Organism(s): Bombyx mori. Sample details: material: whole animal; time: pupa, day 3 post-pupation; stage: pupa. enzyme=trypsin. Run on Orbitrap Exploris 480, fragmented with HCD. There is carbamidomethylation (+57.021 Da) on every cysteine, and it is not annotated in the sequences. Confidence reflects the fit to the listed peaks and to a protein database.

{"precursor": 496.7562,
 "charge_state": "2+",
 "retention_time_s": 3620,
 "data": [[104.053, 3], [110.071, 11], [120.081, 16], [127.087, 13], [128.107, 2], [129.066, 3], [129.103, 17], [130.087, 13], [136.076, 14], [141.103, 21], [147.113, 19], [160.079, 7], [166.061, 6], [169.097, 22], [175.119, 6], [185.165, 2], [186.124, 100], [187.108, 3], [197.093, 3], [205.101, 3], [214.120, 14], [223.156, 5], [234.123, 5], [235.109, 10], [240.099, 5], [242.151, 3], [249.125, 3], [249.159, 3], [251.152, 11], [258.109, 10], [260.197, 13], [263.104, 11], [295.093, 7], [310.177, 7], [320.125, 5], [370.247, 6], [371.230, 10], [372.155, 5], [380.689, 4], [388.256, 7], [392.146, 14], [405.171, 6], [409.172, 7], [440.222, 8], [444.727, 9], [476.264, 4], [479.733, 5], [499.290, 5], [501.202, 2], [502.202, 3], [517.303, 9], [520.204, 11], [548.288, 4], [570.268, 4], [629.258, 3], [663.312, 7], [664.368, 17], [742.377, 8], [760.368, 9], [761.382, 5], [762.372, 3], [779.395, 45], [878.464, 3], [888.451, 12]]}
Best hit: NVDFEQLK, 99%
Mods: none
Formula: C44H69N11O15
Calculated monoisotopic mass: 991.4975 Da
Precursor mass error: +0.4 ppm
Species: Bombyx mori
Residues the ladder does not order: none
Labelled peaks: 120.081: imm F | 129.103: y1-18 | 130.087: y1-17 | 147.113: y1 | 186.124: a2 | 197.093: b2-17 | 214.120: b2 | 235.109: int(DF-28) | 240.099: int(EQ-18) | 242.151: int(QL) | 258.109: int(EQ) | 260.197: y2 | 263.104: int(DF) | 370.247: y3-18 | 371.230: y3-17 | 388.256: y3 | 392.146: int(DFE) | 499.290: y4-18 | 517.303: y4 | 520.204: int(DFEQ) | 664.368: y5 | 761.382: y6-18 | 762.372: y6-17 | 779.395: y6 | 878.464: y7